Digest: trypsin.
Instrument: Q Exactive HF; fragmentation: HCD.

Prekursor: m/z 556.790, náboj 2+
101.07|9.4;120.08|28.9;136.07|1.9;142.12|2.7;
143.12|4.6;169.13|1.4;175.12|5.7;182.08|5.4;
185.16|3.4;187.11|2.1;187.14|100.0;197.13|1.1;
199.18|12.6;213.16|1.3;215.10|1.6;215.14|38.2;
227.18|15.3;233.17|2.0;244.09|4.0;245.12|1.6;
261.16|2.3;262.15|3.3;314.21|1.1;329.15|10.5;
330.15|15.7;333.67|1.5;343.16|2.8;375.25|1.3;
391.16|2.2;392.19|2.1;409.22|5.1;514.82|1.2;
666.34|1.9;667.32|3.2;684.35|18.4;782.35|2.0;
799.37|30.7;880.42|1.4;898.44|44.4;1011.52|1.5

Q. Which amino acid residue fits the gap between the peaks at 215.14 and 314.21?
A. Taking the difference yields 99.07, in agreement with valine (V), residue mass 99.07.

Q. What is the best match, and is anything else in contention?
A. TLVDQFFSR (confidence 0.99)

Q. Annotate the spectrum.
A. 101.07 Imm-Q, 120.08 Imm-F, 175.12 y1, 185.16 internal-LV-CO, 187.14 a2, 197.13 b2-H2O, 213.16 internal-LV, 215.10 internal-VD, 215.14 b2, 244.09 internal-DQ, 245.12 y2-NH3, 262.15 y2, 314.21 b3, 333.67 y5-H2O(2+), 343.16 internal-VDQ, 391.16 internal-DQF, 392.19 y3-NH3, 409.22 y3, 666.34 y5-H2O, 667.32 y5-NH3, 684.35 y5, 782.35 y6-NH3, 799.37 y6, 880.42 y7-H2O, 898.44 y7, 1011.52 y8

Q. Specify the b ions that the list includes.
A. b2 and b3.

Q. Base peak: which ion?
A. m/z 187.14 is a2: the first 2 residues (TL), charge 1+, minus CO.

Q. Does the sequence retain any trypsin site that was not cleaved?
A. Zero missed sites.